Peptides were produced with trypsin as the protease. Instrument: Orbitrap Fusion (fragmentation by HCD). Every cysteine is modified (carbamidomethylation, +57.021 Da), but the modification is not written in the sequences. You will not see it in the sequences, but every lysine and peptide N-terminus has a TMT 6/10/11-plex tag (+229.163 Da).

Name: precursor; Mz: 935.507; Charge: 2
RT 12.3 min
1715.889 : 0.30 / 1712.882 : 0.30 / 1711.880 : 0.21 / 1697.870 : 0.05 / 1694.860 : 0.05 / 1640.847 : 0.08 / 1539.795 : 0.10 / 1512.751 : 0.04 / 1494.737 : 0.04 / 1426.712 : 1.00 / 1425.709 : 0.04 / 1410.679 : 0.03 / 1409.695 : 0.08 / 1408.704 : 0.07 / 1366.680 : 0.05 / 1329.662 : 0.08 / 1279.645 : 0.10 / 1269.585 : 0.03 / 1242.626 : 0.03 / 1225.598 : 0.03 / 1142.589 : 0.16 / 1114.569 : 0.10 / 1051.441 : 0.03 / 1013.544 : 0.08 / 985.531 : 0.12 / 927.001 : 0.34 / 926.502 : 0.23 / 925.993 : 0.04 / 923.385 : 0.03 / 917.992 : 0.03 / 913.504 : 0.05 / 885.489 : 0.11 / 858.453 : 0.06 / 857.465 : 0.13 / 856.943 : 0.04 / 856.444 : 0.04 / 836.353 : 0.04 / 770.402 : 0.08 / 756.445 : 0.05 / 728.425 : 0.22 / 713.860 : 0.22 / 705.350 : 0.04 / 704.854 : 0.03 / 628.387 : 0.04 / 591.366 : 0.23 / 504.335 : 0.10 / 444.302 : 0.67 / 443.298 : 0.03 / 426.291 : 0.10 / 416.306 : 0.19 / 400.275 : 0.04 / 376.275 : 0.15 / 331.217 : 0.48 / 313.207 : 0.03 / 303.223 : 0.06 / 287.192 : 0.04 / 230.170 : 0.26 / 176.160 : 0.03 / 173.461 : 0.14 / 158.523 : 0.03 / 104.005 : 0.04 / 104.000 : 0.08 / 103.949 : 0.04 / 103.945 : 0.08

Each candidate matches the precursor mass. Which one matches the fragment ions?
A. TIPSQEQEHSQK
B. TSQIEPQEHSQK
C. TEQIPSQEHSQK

Answer: A

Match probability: 0.99
Ion assignments:
376.28 y1
504.34 y2
591.37 y3
728.43 y4
857.47 y5
985.53 y6
1114.57 y7
1242.63 y8
1329.66 y9
1426.71 y10
713.86 y10++
1539.80 y11
770.40 y11++
331.22 b1
444.30 b2
628.39 b4
756.45 b5
885.49 b6
1013.54 b7
1142.59 b8
1279.65 b9
1366.68 b10
1494.74 b11
1225.60 y8-NH3
1408.70 y10-H2O
1409.70 y10-NH3
704.85 y10-H2O++
705.35 y10-NH3++
426.29 b2-H2O
303.22 a1
416.31 a2
926.50 parent-H2O++
927.00 parent-NH3++
230.17 intact tag